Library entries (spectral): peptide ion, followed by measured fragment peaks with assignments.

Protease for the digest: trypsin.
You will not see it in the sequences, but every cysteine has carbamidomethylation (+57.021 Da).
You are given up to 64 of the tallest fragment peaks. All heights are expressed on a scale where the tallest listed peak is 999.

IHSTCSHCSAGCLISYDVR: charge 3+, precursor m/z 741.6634
```text
> 158.278|20
> 161.777|23
> 166.061|462
> 175.119|154 y1
> 178.134|58
> 185.511|23
> 223.155|150 a2
> 225.098|56 internal HS
> 234.124|286
> 251.150|654 b2
> 257.159|53 y2-NH3
> 274.187|999 y2
> 289.806|26
> 296.553|28
> 325.182|30
> 338.184|41 b3
> 476.257|32
> 507.055|33
> 555.195|29
> 639.309|400 y5
> 752.392|300 y6
> 865.480|167 y7
> 1025.517|38 y8
> 1082.534|214 y9
> 1153.570|113 y10
> 1240.611|192 y11
> 1241.599|133
> 1400.629|117 y12
> 1401.615|54
> 1936.915|40
```
Reliability: 0.99